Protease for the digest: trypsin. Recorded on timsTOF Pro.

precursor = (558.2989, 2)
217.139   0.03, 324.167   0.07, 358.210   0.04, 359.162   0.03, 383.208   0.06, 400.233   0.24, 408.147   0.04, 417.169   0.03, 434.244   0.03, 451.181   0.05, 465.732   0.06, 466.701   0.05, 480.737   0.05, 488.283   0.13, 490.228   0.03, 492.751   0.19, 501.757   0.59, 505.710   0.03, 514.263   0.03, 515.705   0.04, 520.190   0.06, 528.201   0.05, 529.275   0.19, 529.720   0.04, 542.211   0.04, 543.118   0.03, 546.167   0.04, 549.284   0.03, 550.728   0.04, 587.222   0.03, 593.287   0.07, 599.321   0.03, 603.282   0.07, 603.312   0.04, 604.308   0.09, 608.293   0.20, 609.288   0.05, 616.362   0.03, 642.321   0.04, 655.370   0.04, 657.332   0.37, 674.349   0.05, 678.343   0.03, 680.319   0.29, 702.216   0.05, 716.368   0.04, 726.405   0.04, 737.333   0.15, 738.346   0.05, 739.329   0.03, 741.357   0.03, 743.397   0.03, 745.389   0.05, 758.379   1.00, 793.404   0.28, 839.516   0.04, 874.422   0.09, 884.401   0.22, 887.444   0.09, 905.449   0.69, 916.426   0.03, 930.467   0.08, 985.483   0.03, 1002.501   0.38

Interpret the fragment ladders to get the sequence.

The neutral mass of the precursor (m/z 558.2989, 2+) is 1114.583 Da.

The y ions, taken from the C-terminus, build up from water plus a proton (19.018):
y ion 400.233: +381.215 = a gap (residues unknown)
y ion 529.275: +129.042 = E
y ion 657.332: +128.057 = Q
y ion 758.379: +101.047 = T
y ion 905.449: +147.070 = F
y ion 1002.501: +97.052 = P
Remaining mass between the last y ion and MH+: 113.09 = L/I

b series, reading in from the N-terminus, initial value a proton (1.007):
b ion 358.210: +357.203 = a gap (residues unknown)
b ion 716.368: +358.158 = a gap (residues unknown)
The gap from the last b ion to the whole peptide (MH+, less water) is 381.21, which corresponds to a gap (residues unknown)

Putting the steps together: LPFTQE[gap 381.215]. This is not a full sequence. Read L as L or I.

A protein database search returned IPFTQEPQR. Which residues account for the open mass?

PQR accounts for the 381.215 gap (calc. 381.212).
Calculated mass 1114.577 Da; observed 1114.583 Da.

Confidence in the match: very strong, 99%
Matched peaks:
- y6, 758.379
- y7, 905.449
- y8++, 501.757
- y8, 1002.501
- y5, 657.332
- y3, 400.233
- y4, 529.275
- y8-H2O++, 492.751
- y7-H2O, 887.444
- PFTQE internal, 603.282
- y3-NH3, 383.208
- b6, 716.368
- b3, 358.210
- prec-H2O++, 549.284
- y8-NH3, 985.483
- y6-NH3, 741.357